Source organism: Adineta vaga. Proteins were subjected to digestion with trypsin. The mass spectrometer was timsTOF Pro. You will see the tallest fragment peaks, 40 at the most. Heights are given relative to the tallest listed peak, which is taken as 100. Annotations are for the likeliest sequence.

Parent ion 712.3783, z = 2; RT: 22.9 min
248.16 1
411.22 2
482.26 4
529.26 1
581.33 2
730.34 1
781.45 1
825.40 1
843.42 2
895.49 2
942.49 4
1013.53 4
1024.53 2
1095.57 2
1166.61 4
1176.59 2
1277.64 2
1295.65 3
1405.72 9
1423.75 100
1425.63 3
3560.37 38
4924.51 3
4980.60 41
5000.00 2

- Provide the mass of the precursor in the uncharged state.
  From (m/z − 1.00728) × 2 we get 1422.742 Da.

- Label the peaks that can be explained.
  y2 +TK at 248.16, y3 +Y at 411.22, y4 +A at 482.26, y5 +V at 581.33, y7 +SL at 781.45, y8 +N at 895.49, y9 +E at 1024.53, y10 +A at 1095.57, y11 +A at 1166.61, y12 +E at 1295.65, b5 at 529.26, b7 +NS at 730.34, b8 +L at 843.42, b9 +V at 942.49, b10 +A at 1013.53, b11 +Y at 1176.59, b12 +T at 1277.64, b8-H2O at 825.40, p at 1423.75

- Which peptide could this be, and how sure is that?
  KEAAENSLVAYTK
Reliability: high, 99%
Also possible: none